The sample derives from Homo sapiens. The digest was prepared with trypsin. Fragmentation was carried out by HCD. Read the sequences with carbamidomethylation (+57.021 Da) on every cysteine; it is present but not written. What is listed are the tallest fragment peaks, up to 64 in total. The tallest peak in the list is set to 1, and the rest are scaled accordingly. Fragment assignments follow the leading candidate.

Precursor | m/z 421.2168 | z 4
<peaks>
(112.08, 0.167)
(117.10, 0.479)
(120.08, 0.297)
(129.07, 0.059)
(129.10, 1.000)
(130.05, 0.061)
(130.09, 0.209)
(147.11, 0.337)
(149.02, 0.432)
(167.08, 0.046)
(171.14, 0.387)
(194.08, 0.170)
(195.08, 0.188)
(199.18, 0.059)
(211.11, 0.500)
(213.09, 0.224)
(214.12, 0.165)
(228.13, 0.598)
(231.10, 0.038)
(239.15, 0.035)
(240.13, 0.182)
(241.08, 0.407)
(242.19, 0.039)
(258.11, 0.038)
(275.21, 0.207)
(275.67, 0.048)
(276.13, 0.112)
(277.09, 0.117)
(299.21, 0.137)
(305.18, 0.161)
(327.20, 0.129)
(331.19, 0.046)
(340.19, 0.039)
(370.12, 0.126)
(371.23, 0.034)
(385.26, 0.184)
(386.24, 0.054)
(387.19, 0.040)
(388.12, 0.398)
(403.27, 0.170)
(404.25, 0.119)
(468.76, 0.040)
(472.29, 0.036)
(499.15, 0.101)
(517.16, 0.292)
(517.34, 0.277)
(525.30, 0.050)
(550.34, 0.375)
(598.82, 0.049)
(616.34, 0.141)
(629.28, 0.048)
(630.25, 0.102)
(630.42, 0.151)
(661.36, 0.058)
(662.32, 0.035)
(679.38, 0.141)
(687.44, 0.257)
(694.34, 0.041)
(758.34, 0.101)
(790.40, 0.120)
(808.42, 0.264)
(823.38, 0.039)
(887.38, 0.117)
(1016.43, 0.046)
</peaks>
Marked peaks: y1 147.11; y2 275.21; y3 403.27; y4 550.34; y4(2+) 275.67; y5 679.38; y5(2+) 340.19; y6 808.42; y7(2+) 468.76; y8(2+) 525.30; y9(2+) 598.82; b2 228.13; y1-H2O 129.10; y1-NH3 130.09; y3-H2O 385.26; y3-NH3 386.24; y5-H2O 661.36; y5-H2O(2+) 331.19; y6-H2O 790.40; b2-NH3 211.11; int LKE 371.23; int KEE 387.19; F immonium 120.08
Top candidate: VQEEM[Oxidation]LKEEFQKK
Estimated probability: 0.99
PTMs: oxidation on M5
Cleavages seen: 10 of 12
Source protein: Guanylate-binding protein 4 (GBP4, Q96PP9)
Position in protein: 570-582
Precursor neutral mass: 1680.838 Da
Order taken from the database: V1-Q2